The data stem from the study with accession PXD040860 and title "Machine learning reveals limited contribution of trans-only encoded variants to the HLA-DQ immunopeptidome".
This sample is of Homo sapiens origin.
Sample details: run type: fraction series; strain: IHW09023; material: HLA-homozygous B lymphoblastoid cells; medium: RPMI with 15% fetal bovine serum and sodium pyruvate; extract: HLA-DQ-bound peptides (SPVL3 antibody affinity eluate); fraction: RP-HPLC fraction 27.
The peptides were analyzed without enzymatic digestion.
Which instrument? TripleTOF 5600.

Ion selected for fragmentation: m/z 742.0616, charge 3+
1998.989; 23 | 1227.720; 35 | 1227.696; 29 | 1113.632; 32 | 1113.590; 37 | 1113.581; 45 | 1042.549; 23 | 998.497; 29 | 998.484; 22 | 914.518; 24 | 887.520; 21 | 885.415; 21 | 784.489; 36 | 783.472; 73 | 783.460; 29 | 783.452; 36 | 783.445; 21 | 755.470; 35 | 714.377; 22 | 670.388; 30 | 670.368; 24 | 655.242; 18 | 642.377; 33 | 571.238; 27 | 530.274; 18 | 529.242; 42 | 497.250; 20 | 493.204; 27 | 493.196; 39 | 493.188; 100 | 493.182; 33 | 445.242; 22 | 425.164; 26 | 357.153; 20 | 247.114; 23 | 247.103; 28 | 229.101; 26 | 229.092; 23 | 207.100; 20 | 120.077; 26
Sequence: RMATPLLMQALPMGALPQGPM (90%)
Modifications: none
Explained intensity: 22%
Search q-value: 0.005
From protein: HLA class II histocompatibility antigen gamma chain (CD74, P04233)
Taxon: Homo sapiens
Peaks accounted for: 229.101: y2-H2O; 247.114: y2; 529.242: y5; 642.377: a6; 670.368: b6; 783.452: b7; 998.484: y10; 1042.549: b9; 1113.590: b10